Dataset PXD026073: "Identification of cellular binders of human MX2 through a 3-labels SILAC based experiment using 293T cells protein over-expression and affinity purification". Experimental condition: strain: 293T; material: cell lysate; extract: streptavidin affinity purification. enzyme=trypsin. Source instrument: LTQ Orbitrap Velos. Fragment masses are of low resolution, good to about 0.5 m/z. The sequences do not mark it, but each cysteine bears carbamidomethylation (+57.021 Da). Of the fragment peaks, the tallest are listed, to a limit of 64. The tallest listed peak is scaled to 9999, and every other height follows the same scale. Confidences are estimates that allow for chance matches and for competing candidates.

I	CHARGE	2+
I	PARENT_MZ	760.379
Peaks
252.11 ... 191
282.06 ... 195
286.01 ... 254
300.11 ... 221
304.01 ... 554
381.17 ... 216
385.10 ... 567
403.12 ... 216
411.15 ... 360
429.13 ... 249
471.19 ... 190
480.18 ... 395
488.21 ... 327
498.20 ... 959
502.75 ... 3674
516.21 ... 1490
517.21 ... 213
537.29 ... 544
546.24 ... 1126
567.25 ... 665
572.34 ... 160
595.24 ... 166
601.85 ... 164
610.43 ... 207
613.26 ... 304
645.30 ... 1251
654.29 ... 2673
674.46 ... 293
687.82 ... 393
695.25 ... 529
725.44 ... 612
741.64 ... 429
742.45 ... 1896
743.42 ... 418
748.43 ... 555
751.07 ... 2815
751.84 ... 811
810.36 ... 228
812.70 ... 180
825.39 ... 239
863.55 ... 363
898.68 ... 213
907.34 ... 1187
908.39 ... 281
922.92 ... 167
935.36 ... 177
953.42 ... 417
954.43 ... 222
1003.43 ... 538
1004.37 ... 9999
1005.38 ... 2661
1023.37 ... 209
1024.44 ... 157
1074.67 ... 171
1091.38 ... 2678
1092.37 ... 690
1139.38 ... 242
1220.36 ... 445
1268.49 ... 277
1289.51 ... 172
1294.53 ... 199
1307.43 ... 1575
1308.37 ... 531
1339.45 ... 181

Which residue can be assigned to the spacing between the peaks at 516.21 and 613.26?
The gap equals 97.05 and corresponds to proline (P), which has a residue mass of 97.05.

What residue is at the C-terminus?
Arginine (R)

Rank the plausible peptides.
#1 VISESPPDQWEAR[+6.0201] (confidence 99%)

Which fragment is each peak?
{"252.11": "y2", "282.06": "b3-H2O", "300.11": "b3", "381.17": "y3", "411.15": "b4-H2O", "429.13": "b4", "488.21": "a5", "498.20": "b5-H2O", "502.75": "y8 2+", "516.21": "b5", "517.21": "b5 iso1", "546.24": "y9 2+", "567.25": "y4", "595.24": "b6-H2O", "613.26": "b6", "645.30": "y11-H2O 2+", "654.29": "y11 2+", "695.25": "y5", "751.07": "precursor-H2O 2+", "810.36": "y6", "825.39": "b8", "907.34": "y7", "908.39": "y7 iso1", "935.36": "b9-H2O", "953.42": "b9", "954.43": "b9 iso1", "1004.37": "y8", "1005.38": "y8 iso1", "1091.38": "y9", "1092.37": "y9 iso1", "1139.38": "b10", "1220.36": "y10", "1268.49": "b11", "1289.51": "y11-H2O", "1307.43": "y11", "1308.37": "y11 iso1"}

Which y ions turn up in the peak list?
y2, y3, y4, y5, y6, y7, y8, y9, y10 and y11.

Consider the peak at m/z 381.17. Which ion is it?
The peak at m/z 381.17 is assigned to y3, which represents the last 3 residues (EAR), charge 1+.

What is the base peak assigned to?
That's y8 at m/z 1004.37, in other words the last 8 residues (PPDQWEAR), charge 1+.

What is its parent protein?
Stalled ribosome sensor GCN1 (GCN1, Q92616), residues 1222 to 1234.